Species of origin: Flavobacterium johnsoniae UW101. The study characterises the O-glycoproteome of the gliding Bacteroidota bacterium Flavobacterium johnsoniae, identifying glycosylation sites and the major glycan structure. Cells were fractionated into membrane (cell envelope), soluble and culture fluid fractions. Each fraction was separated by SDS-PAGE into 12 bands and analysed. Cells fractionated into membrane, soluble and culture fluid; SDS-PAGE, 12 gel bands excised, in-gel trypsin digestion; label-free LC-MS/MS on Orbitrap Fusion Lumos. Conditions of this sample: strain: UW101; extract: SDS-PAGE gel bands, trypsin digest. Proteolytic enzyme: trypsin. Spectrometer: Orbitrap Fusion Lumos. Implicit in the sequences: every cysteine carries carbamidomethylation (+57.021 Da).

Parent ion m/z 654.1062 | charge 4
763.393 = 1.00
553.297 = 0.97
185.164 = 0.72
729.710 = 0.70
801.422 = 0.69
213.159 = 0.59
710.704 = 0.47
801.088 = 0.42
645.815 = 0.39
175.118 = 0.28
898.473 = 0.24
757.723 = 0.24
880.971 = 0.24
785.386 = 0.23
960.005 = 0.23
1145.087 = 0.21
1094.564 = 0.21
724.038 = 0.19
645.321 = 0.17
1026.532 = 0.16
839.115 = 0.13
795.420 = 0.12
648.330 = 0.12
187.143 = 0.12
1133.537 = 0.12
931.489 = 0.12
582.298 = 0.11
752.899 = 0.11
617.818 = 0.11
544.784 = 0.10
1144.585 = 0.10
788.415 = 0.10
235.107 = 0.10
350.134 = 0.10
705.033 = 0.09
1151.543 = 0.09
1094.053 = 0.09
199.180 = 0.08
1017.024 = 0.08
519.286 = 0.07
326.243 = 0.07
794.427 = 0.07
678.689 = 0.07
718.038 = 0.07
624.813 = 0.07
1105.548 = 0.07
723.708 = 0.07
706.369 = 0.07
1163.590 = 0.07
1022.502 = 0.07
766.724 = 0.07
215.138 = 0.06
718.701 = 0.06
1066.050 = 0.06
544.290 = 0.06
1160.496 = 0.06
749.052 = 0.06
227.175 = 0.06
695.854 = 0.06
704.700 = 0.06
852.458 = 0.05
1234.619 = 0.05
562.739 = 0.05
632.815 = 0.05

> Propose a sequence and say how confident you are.
1. VLITGPNGTGKELVAHQLHEKSER, secure

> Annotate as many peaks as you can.
| m/z | ion |
|---|---|
| 175.118 | y1 |
| 185.164 | a2 |
| 187.143 | internal IT-CO |
| 199.180 | internal LI-CO |
| 213.159 | b2 |
| 215.138 | internal IT |
| 227.175 | internal LI |
| 326.243 | b3 |
| 519.286 | y4 |
| 582.298 | y9 2+ |
| 617.818 | y10 2+ |
| 648.330 | y5 |
| 710.704 | y19 3+ |
| 729.710 | y20 3+ |
| 763.393 | y21 3+ |
| 785.386 | y6 |
| 788.415 | y13 2+ |
| 801.088 | y22 3+ |
| 801.422 | y22 3+ iso1 |
| 852.458 | y14 2+ |
| 880.971 | y15 2+ |
| 898.473 | y7 |
| 931.489 | y16 2+ |
| 960.005 | y17 2+ |
| 1017.024 | y18 2+ |
| 1026.532 | y8 |
| 1094.053 | y20 2+ |
| 1094.564 | y20 2+ iso1 |
| 1144.585 | y21 2+ |
| 1145.087 | y21 2+ iso1 |
| 1163.590 | y9 |
| 1234.619 | y10 |

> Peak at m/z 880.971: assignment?
Peak at m/z 880.971, assigned y15 2+: the last 15 residues (GKELVAHQLHEKSER), charge 2+.